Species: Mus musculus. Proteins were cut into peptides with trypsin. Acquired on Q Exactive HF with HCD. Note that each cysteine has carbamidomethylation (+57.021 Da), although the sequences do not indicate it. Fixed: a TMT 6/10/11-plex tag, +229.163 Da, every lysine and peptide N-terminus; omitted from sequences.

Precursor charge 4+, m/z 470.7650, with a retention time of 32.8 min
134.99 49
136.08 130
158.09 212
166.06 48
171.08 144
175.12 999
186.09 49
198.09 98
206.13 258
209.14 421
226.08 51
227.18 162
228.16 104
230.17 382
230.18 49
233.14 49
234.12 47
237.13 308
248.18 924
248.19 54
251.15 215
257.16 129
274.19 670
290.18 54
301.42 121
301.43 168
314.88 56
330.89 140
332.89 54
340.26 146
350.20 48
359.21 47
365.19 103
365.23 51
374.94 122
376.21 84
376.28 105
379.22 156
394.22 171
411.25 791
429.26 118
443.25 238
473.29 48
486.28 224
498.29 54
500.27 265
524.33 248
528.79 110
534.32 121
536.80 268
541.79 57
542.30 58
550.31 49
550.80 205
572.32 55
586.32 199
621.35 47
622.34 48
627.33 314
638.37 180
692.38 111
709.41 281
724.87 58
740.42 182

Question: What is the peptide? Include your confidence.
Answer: ERELQNTAANLHVR (confidence 99%)

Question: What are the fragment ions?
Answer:
158.09  y1-17
175.12  y1
186.09  AN internal
206.13  y3(2+)
209.14  HV-28 internal
230.17  intact tag
237.13  HV internal
251.15  LH internal
257.16  y2-17
274.19  y2
359.21  b1
365.19  NLH internal
379.22  b4(2+)
394.22  y3-17
411.25  y3
443.25  b5(2+)
498.29  b2-17
500.27  b6(2+)
524.33  y4
541.79  b7-18(2+)
542.30  b7-18(2+) isotope
550.80  b7(2+)
586.32  b8(2+)
621.35  y5-17
627.33  b3-17
638.37  y5
692.38  y6-17
709.41  y6
740.42  b4-17